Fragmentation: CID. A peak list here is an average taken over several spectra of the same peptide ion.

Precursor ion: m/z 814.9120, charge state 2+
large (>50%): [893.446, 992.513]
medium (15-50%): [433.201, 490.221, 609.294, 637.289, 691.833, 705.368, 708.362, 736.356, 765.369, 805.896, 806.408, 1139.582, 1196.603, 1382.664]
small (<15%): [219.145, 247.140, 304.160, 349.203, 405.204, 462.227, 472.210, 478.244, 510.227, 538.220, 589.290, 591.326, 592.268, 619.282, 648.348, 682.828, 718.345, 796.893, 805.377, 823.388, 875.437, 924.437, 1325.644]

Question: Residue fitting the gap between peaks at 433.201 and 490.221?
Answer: Measured gap 57.020 versus residue mass 57.021: a match to glycine (G).

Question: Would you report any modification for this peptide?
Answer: No, none to report.

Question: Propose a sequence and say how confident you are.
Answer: VFGEGFVSTGGIETTK
Assignment confidence: firm, 99%
Not ruled out: nothing close

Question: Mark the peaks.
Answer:
  219.145 a2
  247.140 b2
  304.160 b3
  349.203 y3
  405.204 a4
  433.201 b4
  462.227 a5
  472.210 b5-H2O
  478.244 y4
  490.221 b5
  591.326 y5
  609.294 a6
  619.282 b6-H2O
  637.289 b6
  648.348 y6
  682.828 y14-H2O^2
  691.833 y14^2
  705.368 y7
  708.362 a7
  718.345 b7-H2O
  736.356 b7
  765.369 y15^2
  805.377 b8-H2O
  805.896 p-H2O^2
  806.408 y8
  823.388 b8
  875.437 y9-H2O
  893.446 y9
  924.437 b9
  992.513 y10
  1139.582 y11
  1196.603 y12
  1325.644 y13
  1382.664 y14

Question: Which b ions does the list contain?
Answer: b2, b3, b4, b5, b6, b7, b8 and b9.

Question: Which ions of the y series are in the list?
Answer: y3, y4, y5, y6, y7, y8, y9, y10, y11, y12, y13, y14 and y15.

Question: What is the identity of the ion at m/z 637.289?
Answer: m/z 637.289 = b6; the first 6 residues (VFGEGF), charge 1+.